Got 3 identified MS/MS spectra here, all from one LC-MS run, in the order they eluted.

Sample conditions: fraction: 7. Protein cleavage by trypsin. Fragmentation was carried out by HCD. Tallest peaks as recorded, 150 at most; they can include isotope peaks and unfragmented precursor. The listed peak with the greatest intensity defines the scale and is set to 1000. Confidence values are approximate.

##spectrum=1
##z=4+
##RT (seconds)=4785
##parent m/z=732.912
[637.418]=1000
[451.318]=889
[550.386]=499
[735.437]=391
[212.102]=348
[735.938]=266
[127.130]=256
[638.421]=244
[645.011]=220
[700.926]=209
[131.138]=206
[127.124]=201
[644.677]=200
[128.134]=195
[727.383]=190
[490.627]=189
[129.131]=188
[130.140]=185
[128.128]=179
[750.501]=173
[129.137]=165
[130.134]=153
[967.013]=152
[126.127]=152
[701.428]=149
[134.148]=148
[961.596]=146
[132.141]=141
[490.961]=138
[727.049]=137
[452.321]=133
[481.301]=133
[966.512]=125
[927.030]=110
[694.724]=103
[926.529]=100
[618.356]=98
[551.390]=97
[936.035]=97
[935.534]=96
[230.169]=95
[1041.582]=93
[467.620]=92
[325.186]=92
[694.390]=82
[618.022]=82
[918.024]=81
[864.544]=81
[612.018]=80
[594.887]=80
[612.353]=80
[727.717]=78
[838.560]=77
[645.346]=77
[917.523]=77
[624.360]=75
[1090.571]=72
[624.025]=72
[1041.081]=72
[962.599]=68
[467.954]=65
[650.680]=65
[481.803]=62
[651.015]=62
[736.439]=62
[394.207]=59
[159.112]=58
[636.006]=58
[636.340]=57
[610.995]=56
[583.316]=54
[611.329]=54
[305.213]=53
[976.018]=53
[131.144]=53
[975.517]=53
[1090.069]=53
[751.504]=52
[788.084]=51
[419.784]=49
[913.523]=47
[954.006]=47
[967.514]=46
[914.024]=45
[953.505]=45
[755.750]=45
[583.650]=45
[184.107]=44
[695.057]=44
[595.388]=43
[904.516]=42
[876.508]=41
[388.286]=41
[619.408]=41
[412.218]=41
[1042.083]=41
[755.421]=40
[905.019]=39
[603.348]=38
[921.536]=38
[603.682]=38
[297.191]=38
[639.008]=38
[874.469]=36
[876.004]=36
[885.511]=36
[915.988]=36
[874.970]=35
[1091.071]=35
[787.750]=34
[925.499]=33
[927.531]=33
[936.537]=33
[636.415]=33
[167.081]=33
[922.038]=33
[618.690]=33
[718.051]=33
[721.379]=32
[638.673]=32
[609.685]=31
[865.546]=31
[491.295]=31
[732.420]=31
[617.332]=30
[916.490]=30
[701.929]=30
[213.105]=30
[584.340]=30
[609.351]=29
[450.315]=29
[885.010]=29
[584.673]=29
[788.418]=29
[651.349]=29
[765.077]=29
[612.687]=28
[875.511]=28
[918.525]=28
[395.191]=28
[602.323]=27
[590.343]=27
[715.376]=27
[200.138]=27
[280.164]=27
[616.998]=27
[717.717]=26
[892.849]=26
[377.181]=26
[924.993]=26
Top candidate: (tmtpro)-TK(tmtpro)PPRPDS(ph)PTTTPNISVK(tmtpro) (prob. 0.98)
Elemental formula: C108[13C]21H218N27[15N]6O40P; Bonds covered: 9 of 17
Peak identities:
* 126.127 = reporter ion
* 127.124 = reporter ion
* 127.130 = reporter ion
* 128.128 = reporter ion
* 128.134 = reporter ion
* 129.131 = reporter ion
* 129.137 = reporter ion
* 130.134 = reporter ion
* 130.140 = reporter ion
* 131.138 = reporter ion
* 131.144 = reporter ion
* 132.141 = reporter ion
* 134.148 = reporter ion
* 184.107 = int(PN-CO)
* 212.102 = int(PN)
* 213.105 = int(PN) 13C
* 305.213 = whole tag
* 325.186 = int(PNI)
* 412.218 = int(PNIS)
* 419.784 = b2(2+)
* 451.318 = y1
* 452.321 = y1 13C
* 467.620 = b7(3+)
* 467.954 = b7(3+) 13C
* 481.301 = y6(2+)
* 481.803 = y6(2+) 13C
* 550.386 = y2
* 551.390 = y2 13C
* 594.887 = b5(2+)
* 595.388 = b5(2+) 13C
* 619.408 = y3-H2O
* 637.418 = y3
* 638.421 = y3 13C
* 700.926 = b7(2+)
* 701.428 = b7(2+) 13C
* 701.929 = b7(2+) 13C2
* 727.049 = b14(3+)
* 727.383 = b14(3+) 13C
* 727.717 = b14(3+) 13C2
* 735.437 = b8-H3PO4(2+)
* 735.938 = b8-H3PO4(2+) 13C
* 736.439 = b8-H3PO4(2+) 13C2
* 750.501 = y4
* 751.504 = y4 13C
* 838.560 = b2
* 864.544 = y5
* 865.546 = y5 13C
* 874.469 = b10-H2O(2+)
* 874.970 = b10-H2O(2+) 13C
* 885.010 = b11-H3PO4(2+)
* 885.511 = b11-H3PO4(2+) 13C
* 924.993 = b11-H2O(2+)
* 925.499 = b11-H2O(2+) 13C
* 935.534 = b12-H3PO4(2+)
* 936.035 = b12-H3PO4(2+) 13C
* 936.537 = b12-H3PO4(2+) 13C2
* 961.596 = y6
* 962.599 = y6 13C
* 975.517 = b12-H2O(2+)
* 976.018 = b12-H2O(2+) 13C
* 1041.081 = b14-H3PO4(2+)
* 1041.582 = b14-H3PO4(2+) 13C
* 1042.083 = b14-H3PO4(2+) 13C2
* 1090.069 = b14(2+)
* 1090.571 = b14(2+) 13C
* 1091.071 = b14(2+) 13C2

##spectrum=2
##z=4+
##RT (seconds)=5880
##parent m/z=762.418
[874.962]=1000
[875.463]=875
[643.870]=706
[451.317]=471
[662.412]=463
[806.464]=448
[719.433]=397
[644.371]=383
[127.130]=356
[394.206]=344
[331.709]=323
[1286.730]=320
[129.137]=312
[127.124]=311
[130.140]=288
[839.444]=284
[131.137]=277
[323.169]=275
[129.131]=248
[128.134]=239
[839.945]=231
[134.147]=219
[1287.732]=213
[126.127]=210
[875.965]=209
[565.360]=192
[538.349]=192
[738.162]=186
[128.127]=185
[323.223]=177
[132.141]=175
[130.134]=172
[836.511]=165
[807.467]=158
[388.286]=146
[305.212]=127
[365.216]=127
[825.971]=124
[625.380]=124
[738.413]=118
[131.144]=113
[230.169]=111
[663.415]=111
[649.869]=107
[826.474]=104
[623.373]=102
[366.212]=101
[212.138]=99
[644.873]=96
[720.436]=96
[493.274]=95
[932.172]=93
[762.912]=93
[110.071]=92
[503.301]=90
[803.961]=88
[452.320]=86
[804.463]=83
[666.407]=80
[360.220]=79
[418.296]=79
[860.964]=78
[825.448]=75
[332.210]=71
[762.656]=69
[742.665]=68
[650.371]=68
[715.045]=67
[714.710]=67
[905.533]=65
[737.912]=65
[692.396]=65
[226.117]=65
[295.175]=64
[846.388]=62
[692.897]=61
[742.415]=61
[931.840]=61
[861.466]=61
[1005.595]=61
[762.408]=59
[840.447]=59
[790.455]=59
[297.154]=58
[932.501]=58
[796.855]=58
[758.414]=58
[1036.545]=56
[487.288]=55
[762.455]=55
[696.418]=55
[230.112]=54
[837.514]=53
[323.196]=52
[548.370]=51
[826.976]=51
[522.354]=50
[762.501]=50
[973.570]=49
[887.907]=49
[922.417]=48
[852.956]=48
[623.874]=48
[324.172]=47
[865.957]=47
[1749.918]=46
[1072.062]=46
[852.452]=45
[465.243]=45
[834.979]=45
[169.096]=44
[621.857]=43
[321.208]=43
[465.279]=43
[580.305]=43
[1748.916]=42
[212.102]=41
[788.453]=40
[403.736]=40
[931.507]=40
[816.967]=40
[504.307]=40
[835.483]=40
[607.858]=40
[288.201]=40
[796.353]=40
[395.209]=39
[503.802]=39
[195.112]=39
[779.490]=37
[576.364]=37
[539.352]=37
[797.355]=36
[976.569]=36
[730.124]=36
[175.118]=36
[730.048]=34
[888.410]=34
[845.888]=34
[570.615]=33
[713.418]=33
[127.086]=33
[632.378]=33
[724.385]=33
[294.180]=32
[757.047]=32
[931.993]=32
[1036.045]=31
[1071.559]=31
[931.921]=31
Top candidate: (tmtpro)-LSAVSSRPTT(ph)PPVAPPQAVSGPNK(tmtpro) (prob. 0.95)
Elemental formula: C119[13C]14H223N32[15N]4O42P; Bonds covered: 12 of 23; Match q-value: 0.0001
Peak identities:
* 126.127 = reporter ion
* 127.124 = reporter ion
* 127.130 = reporter ion
* 128.127 = reporter ion
* 128.134 = reporter ion
* 129.131 = reporter ion
* 129.137 = reporter ion
* 130.134 = reporter ion
* 130.140 = reporter ion
* 131.137 = reporter ion
* 131.144 = reporter ion
* 132.141 = reporter ion
* 134.147 = reporter ion
* 169.096 = int(AP)
* 195.112 = int(PP)
* 212.102 = int(PN)
* 226.117 = int(PQ)
* 294.180 = int(PPV)
* 297.154 = int(PQA)
* 305.212 = whole tag
* 323.169 = int(PPQ)
* 323.196 = y3-NH3(2+)
* 324.172 = int(PPQ) 13C
* 331.709 = y3(2+)
* 332.210 = y3(2+) 13C
* 360.220 = y4(2+)
* 365.216 = int(PPVA)
* 394.206 = int(APPQ)
* 395.209 = int(APPQ) 13C
* 403.736 = y5(2+)
* 418.296 = b1
* 451.317 = y1
* 452.320 = y1 13C
* 493.274 = int(PPQAV)
* 503.301 = b7(2+)
* 503.802 = b7(2+) 13C
* 504.307 = b7(2+) 13C2
* 548.370 = a3
* 565.360 = y2
* 576.364 = b3
* 580.305 = int(PPQAVS)
* 643.870 = b10-H3PO4(2+)
* 644.371 = b10-H3PO4(2+) 13C
* 644.873 = b10-H3PO4(2+) 13C2
* 649.869 = y10(2+)
* 650.371 = y10(2+) 13C
* 662.412 = y3
* 663.415 = y3 13C
* 692.396 = b11-H3PO4(2+)
* 692.897 = b11-H3PO4(2+) 13C
* 719.433 = y4
* 720.436 = y4 13C
* 788.453 = y5-H2O
* 790.455 = b13-H3PO4(2+)
* 806.464 = y5
* 807.467 = y5 13C
* 825.971 = b14-H3PO4(2+)
* 826.474 = b14-H3PO4(2+) 13C
* 826.976 = b14-H3PO4(2+) 13C2
* 839.444 = b13(2+)
* 839.945 = b13(2+) 13C
* 840.447 = b13(2+) 13C2
* 865.957 = b14-H2O(2+)
* 874.962 = b14(2+)
* 875.463 = b14(2+) 13C
* 875.965 = b14(2+) 13C2
* 905.533 = y6
* 976.569 = y7
* 1005.595 = b7
* 1036.045 = b17(2+)
* 1036.545 = b17(2+) 13C
* 1071.559 = b18(2+)
* 1072.062 = b18(2+) 13C
* 1286.730 = b10-H3PO4
* 1287.732 = b10-H3PO4 13C
* 1748.916 = b14
* 1749.918 = b14 13C

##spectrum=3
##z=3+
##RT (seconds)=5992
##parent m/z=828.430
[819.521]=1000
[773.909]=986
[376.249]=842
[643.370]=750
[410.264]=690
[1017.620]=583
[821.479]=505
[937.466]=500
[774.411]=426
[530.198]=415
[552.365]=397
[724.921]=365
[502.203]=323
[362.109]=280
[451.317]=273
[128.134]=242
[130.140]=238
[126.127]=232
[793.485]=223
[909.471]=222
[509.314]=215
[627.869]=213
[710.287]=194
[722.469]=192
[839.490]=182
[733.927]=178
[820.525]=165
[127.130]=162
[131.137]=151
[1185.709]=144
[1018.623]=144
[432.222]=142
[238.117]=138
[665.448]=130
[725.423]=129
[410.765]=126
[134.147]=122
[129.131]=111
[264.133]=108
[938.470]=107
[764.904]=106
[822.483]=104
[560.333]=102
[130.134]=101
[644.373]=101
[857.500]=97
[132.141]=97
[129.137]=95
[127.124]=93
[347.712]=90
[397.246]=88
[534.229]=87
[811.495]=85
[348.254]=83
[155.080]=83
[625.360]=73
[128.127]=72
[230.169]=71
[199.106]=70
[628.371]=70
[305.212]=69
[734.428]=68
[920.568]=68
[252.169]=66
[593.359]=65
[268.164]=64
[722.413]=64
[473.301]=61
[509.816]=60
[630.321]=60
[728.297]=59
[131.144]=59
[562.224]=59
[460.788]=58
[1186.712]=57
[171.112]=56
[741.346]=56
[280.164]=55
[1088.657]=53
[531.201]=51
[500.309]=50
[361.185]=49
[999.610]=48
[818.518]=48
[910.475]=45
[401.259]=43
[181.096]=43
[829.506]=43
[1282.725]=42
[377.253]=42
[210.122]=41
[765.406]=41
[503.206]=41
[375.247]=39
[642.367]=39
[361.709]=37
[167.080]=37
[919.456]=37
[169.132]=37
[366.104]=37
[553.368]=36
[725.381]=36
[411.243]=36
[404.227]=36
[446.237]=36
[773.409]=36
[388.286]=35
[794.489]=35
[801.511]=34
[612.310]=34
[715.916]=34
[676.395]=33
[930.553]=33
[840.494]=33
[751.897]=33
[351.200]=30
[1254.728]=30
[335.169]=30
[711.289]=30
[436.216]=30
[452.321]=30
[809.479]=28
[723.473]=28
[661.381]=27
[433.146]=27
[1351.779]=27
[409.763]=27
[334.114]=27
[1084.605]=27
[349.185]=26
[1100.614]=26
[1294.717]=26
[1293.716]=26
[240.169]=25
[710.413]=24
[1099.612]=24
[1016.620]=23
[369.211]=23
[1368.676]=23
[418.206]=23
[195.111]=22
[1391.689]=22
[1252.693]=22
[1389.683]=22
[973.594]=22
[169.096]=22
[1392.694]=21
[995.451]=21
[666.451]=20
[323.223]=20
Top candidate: (tmtpro)-APST(ph)PVPPS(ph)PAPTPGLTK(tmtpro) (prob. 0.98)
Elemental formula: C94[13C]14H179N21[15N]4O36P2; Bonds covered: 15 of 17; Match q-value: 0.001
Peak identities:
* 126.127 = reporter ion
* 127.124 = reporter ion
* 127.130 = reporter ion
* 128.127 = reporter ion
* 128.134 = reporter ion
* 129.131 = reporter ion
* 129.137 = reporter ion
* 130.134 = reporter ion
* 130.140 = reporter ion
* 131.137 = reporter ion
* 131.144 = reporter ion
* 132.141 = reporter ion
* 134.147 = reporter ion
* 155.080 = int(PG)
* 169.096 = int(PA)
* 171.112 = int(GL)
* 181.096 = int(PT-H2O)
* 195.111 = int(PP)
* 199.106 = int(PT)
* 268.164 = int(PGL)
* 305.212 = whole tag
* 348.254 = a1
* 362.109 = int(PPS(ph))
* 366.104 = int(PST(ph))
* 369.211 = int(TPGL)
* 376.249 = b1
* 377.253 = b1 13C
* 401.259 = y5-H2O(2+)
* 410.264 = y5(2+)
* 410.765 = y5(2+) 13C
* 433.146 = int(PS(ph)PA)
* 451.317 = y1
* 452.321 = y1 13C
* 460.788 = y6(2+)
* 473.301 = b2
* 500.309 = y7-H2O(2+)
* 509.314 = y7(2+)
* 509.816 = y7(2+) 13C
* 530.198 = int(PPS(ph)PA)
* 531.201 = int(PPS(ph)PA) 13C
* 552.365 = y2
* 553.368 = y2 13C
* 560.333 = b3
* 562.224 = int(PST(ph)PV)
* 593.359 = y9(2+)
* 627.869 = y10-H3PO4(2+)
* 628.371 = y10-H3PO4(2+) 13C
* 643.370 = b4-H3PO4
* 644.373 = b4-H3PO4 13C
* 665.448 = y3
* 666.451 = y3 13C
* 676.395 = y11-H3PO4(2+)
* 722.469 = y4
* 723.473 = y4 13C
* 724.921 = y12-H3PO4(2+)
* 725.381 = y11(2+)
* 725.423 = y12-H3PO4(2+) 13C
* 741.346 = b4
* 764.904 = y12-H2O(2+)
* 765.406 = y12-H2O(2+) 13C
* 773.909 = y12(2+)
* 774.411 = y12(2+) 13C
* 801.511 = y5-H2O
* 819.521 = y5
* 820.525 = y5 13C
* 839.490 = b6-H3PO4
* 840.494 = b6-H3PO4 13C
* 909.471 = a6
* 910.475 = a6 13C
* 919.456 = b6-H2O
* 920.568 = y6
* 937.466 = b6
* 938.470 = b6 13C
* 999.610 = y7-H2O
* 1017.620 = y7
* 1018.623 = y7 13C
* 1088.657 = y8
* 1185.709 = y9
* 1186.712 = y9 13C
* 1254.728 = y10-H3PO4
* 1351.779 = y11-H3PO4
* 1368.676 = b11-H3PO4